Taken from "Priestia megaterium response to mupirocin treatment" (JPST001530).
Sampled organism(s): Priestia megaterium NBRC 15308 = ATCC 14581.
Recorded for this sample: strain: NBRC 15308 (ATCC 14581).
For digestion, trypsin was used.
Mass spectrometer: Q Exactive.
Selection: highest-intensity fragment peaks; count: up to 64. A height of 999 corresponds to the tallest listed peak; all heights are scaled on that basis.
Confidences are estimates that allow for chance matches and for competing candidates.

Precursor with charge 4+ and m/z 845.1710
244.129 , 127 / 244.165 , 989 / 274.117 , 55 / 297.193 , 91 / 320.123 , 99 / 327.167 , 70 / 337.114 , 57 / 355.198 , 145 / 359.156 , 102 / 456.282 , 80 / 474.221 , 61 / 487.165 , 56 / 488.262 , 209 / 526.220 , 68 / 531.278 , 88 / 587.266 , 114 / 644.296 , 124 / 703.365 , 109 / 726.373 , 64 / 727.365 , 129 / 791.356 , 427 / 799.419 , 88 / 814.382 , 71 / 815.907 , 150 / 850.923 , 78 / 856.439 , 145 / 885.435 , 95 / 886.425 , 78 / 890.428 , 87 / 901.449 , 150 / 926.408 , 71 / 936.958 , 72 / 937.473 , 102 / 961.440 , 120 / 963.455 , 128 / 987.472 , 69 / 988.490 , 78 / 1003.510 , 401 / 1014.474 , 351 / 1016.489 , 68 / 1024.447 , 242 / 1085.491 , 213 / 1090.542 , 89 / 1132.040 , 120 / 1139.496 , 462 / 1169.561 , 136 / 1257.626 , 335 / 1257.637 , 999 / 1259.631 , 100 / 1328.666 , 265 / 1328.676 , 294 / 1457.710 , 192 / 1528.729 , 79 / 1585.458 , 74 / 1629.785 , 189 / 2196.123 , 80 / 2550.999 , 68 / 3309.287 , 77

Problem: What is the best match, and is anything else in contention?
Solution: IVKDDIDGFLSGGSTATATAEAPAKEETASAEPK, 0.99

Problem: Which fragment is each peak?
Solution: 244.129 = int(KD) | 244.165 = y2 | 297.193 = int(PAK) | 320.123 = int(DGF) | 355.198 = y3-H2O | 359.156 = int(KDD) | 456.282 = b4 | 531.278 = y5 | 703.365 = y7 | 799.419 = b7 | 814.382 = y8-H2O | 850.923 = y17(2+) | 856.439 = b8 | 901.449 = y18(2+) | 936.958 = y19(2+) | 961.440 = y9 | 987.472 = y20(2+) | 1003.510 = b9 | 1016.489 = b21-H2O(2+) | 1257.637 = y12 | 1328.666 = y13 | 1457.710 = y14 | 1528.729 = y15 | 1629.785 = y16